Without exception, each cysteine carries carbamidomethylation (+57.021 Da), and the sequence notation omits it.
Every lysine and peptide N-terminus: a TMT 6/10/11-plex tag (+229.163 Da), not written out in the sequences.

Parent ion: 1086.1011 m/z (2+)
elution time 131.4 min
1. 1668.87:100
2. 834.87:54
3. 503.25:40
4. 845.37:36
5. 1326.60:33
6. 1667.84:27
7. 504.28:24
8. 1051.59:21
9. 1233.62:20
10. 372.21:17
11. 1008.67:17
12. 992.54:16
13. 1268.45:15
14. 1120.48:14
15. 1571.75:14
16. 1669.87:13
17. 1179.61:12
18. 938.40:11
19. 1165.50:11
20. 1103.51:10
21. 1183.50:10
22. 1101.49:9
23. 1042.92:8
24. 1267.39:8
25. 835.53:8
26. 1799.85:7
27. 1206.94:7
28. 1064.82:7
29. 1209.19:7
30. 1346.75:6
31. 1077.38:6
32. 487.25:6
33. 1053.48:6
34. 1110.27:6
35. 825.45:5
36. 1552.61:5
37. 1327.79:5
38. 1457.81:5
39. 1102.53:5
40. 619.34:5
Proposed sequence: AAMPPQIIQFPEDQK [almost certain, 99%]
Calculated monoisotopic mass: 2170.1862 Da
Precursor error: +0.7 ppm
Explained intensity: 79%
Bond coverage: 10 of 14
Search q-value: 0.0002
Protein match: Myosin light chain kinase, smooth muscle (MYLK, Q15746)
Protein positions: 1234-1248
Observed mass: 2170.188 Da
Peak annotations: 504.28 y2 | 619.34 y3 | 845.37 y5 | 992.54 y6 | 1120.48 y7 | 1233.62 y8 | 1346.75 y9 | 1571.75 y11 | 1668.87 y12 | 834.87 y12^2 | 1799.85 y13 | 372.21 b2 | 503.25 b3 | 825.45 b6 | 938.40 b7 | 1051.59 b8 | 1179.61 b9 | 1326.60 b10 | 1667.84 b13 | 487.25 y2-17 | 1103.51 y7-17 | 1457.81 y10-17 | 1327.79 b10 13C | 1669.87 y12 13C

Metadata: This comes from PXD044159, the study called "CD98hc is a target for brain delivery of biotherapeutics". Species: Homo sapiens. The protease here was trypsin. Run on Orbitrap Fusion, fragmented with CID. Fragment tolerance: 0.5 m/z.